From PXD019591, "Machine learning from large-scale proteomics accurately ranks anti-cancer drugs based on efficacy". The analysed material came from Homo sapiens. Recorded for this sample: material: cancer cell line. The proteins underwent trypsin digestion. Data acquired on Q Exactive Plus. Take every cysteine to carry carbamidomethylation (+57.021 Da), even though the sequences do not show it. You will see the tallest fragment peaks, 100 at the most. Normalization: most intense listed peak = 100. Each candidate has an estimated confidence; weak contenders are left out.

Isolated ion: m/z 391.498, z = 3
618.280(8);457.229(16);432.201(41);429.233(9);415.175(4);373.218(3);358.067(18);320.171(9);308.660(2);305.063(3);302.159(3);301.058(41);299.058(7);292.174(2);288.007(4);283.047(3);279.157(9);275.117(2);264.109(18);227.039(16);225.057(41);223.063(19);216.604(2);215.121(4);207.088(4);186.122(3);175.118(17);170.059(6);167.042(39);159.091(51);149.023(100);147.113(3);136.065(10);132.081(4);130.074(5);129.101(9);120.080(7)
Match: HS[Phospho]IHWPCR (prob. 99%)
Mods: phosphorylation on S2
Formula: C48H70N17O14PS
Backbone bonds with an ion: 4 of 7
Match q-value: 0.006
Protein: X-ray repair cross-complementing protein 5 (XRCC5, P13010)
Species: Homo sapiens
Matched peaks: Imm-W 159.091; y1+ 175.118; b2-H3PO4+ 207.088; y3++ 216.604; b2+ 305.063; b3-H3PO4+ 320.171; y3-NH3+ 415.175; y3+ 432.201; b4-H3PO4+ 457.229; y4+ 618.280